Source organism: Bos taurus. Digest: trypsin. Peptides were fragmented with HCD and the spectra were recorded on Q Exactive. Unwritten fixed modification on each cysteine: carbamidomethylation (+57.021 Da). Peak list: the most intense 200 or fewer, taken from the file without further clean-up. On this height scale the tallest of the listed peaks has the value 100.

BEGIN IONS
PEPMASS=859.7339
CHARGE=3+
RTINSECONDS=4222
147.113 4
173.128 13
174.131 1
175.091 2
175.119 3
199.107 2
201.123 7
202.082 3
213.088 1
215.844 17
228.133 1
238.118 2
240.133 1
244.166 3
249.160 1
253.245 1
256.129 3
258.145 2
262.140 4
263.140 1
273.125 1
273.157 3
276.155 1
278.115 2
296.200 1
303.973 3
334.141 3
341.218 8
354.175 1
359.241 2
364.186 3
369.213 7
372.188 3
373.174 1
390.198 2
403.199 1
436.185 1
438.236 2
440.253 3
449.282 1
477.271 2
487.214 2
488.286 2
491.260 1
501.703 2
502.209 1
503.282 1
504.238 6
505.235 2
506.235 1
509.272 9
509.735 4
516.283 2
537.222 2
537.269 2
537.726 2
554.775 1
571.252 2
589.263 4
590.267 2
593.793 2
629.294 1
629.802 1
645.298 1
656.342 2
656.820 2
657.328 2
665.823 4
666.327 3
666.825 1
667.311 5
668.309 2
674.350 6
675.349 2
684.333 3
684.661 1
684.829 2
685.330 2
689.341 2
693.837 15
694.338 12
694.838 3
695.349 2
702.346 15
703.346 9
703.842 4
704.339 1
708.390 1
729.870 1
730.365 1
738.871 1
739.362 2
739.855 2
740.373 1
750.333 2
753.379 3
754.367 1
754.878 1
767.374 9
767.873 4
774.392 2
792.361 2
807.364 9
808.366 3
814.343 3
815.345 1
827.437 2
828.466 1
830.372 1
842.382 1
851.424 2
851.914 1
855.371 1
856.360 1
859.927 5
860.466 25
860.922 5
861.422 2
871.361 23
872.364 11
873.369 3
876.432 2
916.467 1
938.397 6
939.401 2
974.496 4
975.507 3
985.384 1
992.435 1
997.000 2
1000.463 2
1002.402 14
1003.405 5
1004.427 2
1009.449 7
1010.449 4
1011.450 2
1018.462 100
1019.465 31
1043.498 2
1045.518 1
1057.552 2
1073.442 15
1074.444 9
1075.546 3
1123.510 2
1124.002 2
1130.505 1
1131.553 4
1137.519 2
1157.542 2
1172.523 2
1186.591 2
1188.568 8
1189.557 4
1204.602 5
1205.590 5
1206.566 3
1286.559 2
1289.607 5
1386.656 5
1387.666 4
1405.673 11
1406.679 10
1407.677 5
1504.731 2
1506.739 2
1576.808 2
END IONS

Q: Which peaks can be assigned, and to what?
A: {"147.113": "y1", "173.128": "a2", "174.131": "a2 iso1", "201.123": "b2", "202.082": "SGG internal", "228.133": "GVA internal", "262.140": "y2", "364.186": "b3", "372.188": "y3-H2O", "373.174": "y3-NH3", "390.198": "y3", "436.185": "y7 2+", "477.271": "b4", "487.214": "y4-NH3", "501.703": "y8 2+", "502.209": "y8 2+ iso1", "504.238": "y4", "537.222": "y9 2+", "537.726": "y9 2+ iso1", "593.793": "b10-H2O 2+", "665.823": "b12-H2O 2+", "666.327": "b12-H2O 2+ iso1", "666.825": "b12-H2O 2+ iso2", "667.311": "y5", "668.309": "y5 iso1", "807.364": "y7-CH4SO", "808.366": "y7-CH4SO iso1", "814.343": "y6", "815.345": "y6 iso1", "827.437": "b7", "871.361": "y7", "872.364": "y7 iso1", "873.369": "y7 iso2", "938.397": "y8-CH4SO", "939.401": "y8-CH4SO iso1", "974.496": "b8", "975.507": "b8 iso1", "985.384": "y8-NH3", "1002.402": "y8", "1003.405": "y8 iso1", "1057.552": "b9-H2O", "1073.442": "y9", "1074.444": "y9 iso1", "1075.546": "b9", "1172.523": "y10", "1186.591": "b10-H2O", "1204.602": "b10", "1286.559": "y12", "1405.673": "b13", "1406.679": "b13 iso1", "1407.677": "b13 iso2", "1504.731": "b14"}

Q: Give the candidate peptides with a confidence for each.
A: TVYLVHNFTESGGVAMGM[Oxidation]YNQDK, probability 95%

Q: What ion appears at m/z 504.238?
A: The peak at m/z 504.238 comes from y4, that is, the last 4 residues (NQDK), charge 1+.

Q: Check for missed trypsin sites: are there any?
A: No, none.